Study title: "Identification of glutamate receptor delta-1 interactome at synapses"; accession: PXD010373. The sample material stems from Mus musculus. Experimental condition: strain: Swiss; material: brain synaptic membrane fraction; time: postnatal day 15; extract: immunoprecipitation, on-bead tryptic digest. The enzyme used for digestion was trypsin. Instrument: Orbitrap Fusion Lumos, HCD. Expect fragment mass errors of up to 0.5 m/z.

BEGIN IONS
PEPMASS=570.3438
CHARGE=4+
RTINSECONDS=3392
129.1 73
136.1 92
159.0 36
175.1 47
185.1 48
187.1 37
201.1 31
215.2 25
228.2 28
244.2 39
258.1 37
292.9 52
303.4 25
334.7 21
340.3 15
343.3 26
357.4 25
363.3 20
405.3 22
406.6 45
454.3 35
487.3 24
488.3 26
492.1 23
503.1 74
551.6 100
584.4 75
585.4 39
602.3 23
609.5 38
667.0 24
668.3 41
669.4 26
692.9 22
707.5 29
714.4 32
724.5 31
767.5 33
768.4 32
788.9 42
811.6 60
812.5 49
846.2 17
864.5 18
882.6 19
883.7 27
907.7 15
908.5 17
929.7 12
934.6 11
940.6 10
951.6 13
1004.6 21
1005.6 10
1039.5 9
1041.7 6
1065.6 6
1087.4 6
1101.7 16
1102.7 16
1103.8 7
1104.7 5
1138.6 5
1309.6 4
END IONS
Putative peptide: ALEKEPVPSILPPPLIPPSKR, confident
Chemical formula: C107H180N26O28
Error: +0.0 ppm
Cleavages seen: 11 of 20
Protein match: Epidermal growth factor receptor substrate 15-like 1 (Eps15l1, Q60902)
Protein's organism: Mus musculus
Fragment annotation: y1 at 175.1, y4 at 487.3, y4^2 at 244.2, y5 at 584.4, y5^2 at 292.9, y8 at 907.7, y8^2 at 454.3, y9 at 1004.6, y10 at 1101.7, y10^2 at 551.6, b2 at 185.1, b6 at 668.3, b6^2 at 334.7, b7 at 767.5, b8 at 864.5, b9 at 951.6, b9-NH3 at 934.6, y9 13C at 1005.6